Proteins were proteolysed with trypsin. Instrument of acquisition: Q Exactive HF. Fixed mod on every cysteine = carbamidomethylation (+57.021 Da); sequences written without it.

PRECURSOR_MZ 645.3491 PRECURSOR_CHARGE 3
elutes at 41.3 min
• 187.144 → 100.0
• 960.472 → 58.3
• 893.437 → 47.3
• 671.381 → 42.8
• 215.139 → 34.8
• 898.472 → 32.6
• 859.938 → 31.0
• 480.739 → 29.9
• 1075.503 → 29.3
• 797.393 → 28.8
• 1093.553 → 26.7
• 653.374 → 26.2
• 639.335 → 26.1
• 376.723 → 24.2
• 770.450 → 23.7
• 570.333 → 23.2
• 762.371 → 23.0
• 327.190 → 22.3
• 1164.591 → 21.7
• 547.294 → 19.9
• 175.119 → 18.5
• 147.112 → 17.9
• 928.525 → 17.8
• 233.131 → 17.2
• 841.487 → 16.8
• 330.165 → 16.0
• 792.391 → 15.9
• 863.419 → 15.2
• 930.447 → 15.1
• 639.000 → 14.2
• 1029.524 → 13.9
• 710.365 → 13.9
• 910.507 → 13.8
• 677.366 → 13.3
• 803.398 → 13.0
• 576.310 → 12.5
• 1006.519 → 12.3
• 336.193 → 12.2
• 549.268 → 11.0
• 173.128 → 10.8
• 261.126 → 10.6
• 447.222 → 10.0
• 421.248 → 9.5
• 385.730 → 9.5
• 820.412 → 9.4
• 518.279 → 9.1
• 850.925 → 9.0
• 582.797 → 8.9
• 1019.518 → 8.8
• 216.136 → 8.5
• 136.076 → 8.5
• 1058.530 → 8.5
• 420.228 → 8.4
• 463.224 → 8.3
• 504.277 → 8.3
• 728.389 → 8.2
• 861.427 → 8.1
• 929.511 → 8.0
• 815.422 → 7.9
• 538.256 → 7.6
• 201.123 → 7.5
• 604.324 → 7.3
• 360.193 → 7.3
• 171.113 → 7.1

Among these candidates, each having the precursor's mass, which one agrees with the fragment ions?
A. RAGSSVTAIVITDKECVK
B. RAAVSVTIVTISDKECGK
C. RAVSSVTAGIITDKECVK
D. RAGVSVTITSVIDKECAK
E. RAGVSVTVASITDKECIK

(E)
The counts of b and y ions that match are 1 for A, 1 for B, 1 for C, 5 for D and 19 for E.

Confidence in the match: 99%
Ions assigned:
147.11 → y1
420.23 → y3
549.27 → y4
677.37 → y5
792.39 → y6
893.44 → y7
447.22 → y7++
1006.52 → y8
1093.55 → y9
1164.59 → y10
582.80 → y10++
570.33 → b6
671.38 → b7
336.19 → b7++
770.45 → b8
385.73 → b8++
841.49 → b9
421.25 → b9++
928.53 → b10
653.37 → b7-H2O
327.19 → b7-H2O++
376.72 → b8-H2O++
910.51 → b10-H2O
Likely also present: TLDPTGELSNSR (2+), giving y1 175.12, b2 215.14, b3 330.17, y4 463.22, y5 576.31, y7 762.37, y8 863.42, y9 960.47, y10 1075.50